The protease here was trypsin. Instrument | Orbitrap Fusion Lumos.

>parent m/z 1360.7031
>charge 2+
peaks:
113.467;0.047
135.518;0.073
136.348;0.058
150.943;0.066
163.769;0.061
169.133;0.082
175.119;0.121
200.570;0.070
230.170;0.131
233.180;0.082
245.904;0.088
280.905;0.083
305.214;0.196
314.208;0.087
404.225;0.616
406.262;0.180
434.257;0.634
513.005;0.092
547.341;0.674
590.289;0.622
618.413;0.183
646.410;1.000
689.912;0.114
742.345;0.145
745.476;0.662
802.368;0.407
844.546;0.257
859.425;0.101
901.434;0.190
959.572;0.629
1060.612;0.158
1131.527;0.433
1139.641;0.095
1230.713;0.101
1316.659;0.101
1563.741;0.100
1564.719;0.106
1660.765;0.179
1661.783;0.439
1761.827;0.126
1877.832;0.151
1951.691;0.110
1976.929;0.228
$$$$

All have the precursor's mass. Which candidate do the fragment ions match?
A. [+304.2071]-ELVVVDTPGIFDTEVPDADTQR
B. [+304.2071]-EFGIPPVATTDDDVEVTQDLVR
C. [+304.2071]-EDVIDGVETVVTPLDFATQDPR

[+304.2071]-ELVVVDTPGIFDTEVPDADTQR, choice A.

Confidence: 0.99
Matched peaks:
175.119  y1
305.214  whole tag
404.225  y3
406.262  a1
434.257  b1
547.341  b2
590.289  y5
618.413  a3
646.410  b3
745.476  b4
802.368  y7
844.546  b5
901.434  y8
959.572  b6
1060.612  b7
1131.527  y10
1563.741  y14
1660.765  y15
1761.827  y16